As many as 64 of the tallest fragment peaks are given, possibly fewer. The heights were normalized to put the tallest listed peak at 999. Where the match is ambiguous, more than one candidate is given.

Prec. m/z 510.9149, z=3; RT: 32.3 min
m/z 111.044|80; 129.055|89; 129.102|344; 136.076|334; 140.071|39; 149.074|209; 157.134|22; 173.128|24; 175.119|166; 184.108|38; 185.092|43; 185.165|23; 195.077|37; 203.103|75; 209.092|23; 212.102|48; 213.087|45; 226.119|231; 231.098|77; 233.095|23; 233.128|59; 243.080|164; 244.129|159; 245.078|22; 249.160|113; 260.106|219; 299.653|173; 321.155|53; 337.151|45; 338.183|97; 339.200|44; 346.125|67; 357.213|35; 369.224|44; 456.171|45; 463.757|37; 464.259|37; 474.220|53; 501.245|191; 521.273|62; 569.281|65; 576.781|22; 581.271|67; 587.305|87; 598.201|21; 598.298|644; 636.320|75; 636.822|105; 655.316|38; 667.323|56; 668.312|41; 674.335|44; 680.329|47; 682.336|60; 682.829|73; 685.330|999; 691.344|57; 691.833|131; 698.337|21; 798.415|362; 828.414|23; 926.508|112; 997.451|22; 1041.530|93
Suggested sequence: MQTEN[Deamidated]KISPYYR 0.99
PTMs: deamidation on N5
Elemental formula: C67H103N17O22S
Precursor error: +2.9 ppm
Backbone bonds with an ion: 9 of 11
Neutral mass: 1529.723 Da
Order taken from the database: M1-Q2, T3-E4
Assignments:
m/z 111.044|80 "n/a"; 129.055|89 "n/a"; 129.102|344 "n/a"; 136.076|334 "immonium Y"; 140.071|39 "n/a"; 149.074|209 "n/a"; 157.134|22 "n/a"; 173.128|24 "n/a"; 175.119|166 "y1"; 184.108|38 "n/a"; 185.092|43 "internal SP"; 185.165|23 "n/a"; 195.077|37 "n/a"; 203.103|75 "internal TE-CO"; 209.092|23 "n/a"; 212.102|48 "n/a"; 213.087|45 "internal TE-H2O"; 226.119|231 "n/a"; 231.098|77 "internal TE"; 233.095|23 "n/a"; 233.128|59 "n/a"; 243.080|164 "b2-NH3"; 244.129|159 "internal N[Deamidated]K"; 245.078|22 "internal EN[Deamidated]"; 249.160|113 "n/a"; 260.106|219 "b2"; 299.653|173 "y4²⁺"; 321.155|53 "y2-NH3"; 337.151|45 "n/a"; 338.183|97 "y2"; 339.200|44 "n/a"; 346.125|67 "internal TEN[Deamidated]"; 357.213|35 "internal N[Deamidated]KI"; 369.224|44 "n/a"; 456.171|45 "n/a"; 463.757|37 "y7²⁺"; 464.259|37 "y7²⁺ 13C"; 474.220|53 "internal TEN[Deamidated]K"; 501.245|191 "y3"; 521.273|62 "y8²⁺"; 569.281|65 "n/a"; 576.781|22 "n/a"; 581.271|67 "y4-NH3"; 587.305|87 "n/a"; 598.201|21 "n/a"; 598.298|644 "y4"; 636.320|75 "y10²⁺"; 636.822|105 "y10²⁺ 13C"; 655.316|38 "n/a"; 667.323|56 "y5-H2O"; 668.312|41 "n/a"; 674.335|44 "n/a"; 680.329|47 "n/a"; 682.336|60 "n/a"; 682.829|73 "n/a"; 685.330|999 "y5"; 691.344|57 "y11-H2O²⁺"; 691.833|131 "y11-NH3²⁺"; 698.337|21 "n/a"; 798.415|362 "y6"; 828.414|23 "n/a"; 926.508|112 "y7"; 997.451|22 "n/a"; 1041.530|93 "y8"

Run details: Sample origin: Homo sapiens. Protein cleavage by trypsin. The fragmentation method was HCD.